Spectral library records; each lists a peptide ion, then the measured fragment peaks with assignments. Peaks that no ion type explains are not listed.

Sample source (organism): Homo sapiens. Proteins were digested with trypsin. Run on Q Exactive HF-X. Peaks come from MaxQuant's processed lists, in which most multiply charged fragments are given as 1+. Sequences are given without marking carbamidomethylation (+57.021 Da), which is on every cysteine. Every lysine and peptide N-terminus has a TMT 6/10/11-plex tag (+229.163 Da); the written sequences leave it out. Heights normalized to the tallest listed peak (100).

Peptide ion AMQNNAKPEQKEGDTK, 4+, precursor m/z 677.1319
> 230.171	27 <whole tag>
> 273.213	3 <a1>
> 301.208	5 <b1>
> 376.276	2 <y1>
> 432.249	3 <b2>
> 477.324	12 <y2>
> 560.308	3 <b3>
> 649.373	4 <y4>
> 674.351	2 <b4>
> 778.417	2 <y5>
> 788.394	3 <b5>
> 859.431	2 <b6>
> 1188.694	6 <a7>
> 1216.690	17 <b7>
> 1263.734	3 <y7>
> 1442.784	2 <b9>
> 1489.830	21 <y9>
> 1847.091	3 <y10>
> 1918.128	2 <y11>
> 2057.145	2 <b12>
> 2229.195	9 <b14>
> 2405.312	3 <y15>
> 2705.514	100 <precursor>
Chance of being right: 0.99

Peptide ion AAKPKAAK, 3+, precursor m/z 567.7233
> 230.170	100 <whole tag>
> 273.213	8 <a1>
> 301.207	14 <b1>
> 372.245	9 <b2>
> 376.276	13 <y1>
> 447.313	7 <y2>
> 518.350	7 <y3>
> 701.508	11 <a3>
> 729.503	24 <b3>
> 972.661	44 <y5>
> 1183.813	5 <b5>
> 1254.852	5 <b6>
> 1325.891	6 <b7>
> 1329.919	8 <y6>
> 1400.955	11 <y7>
Chance of being right: 0.99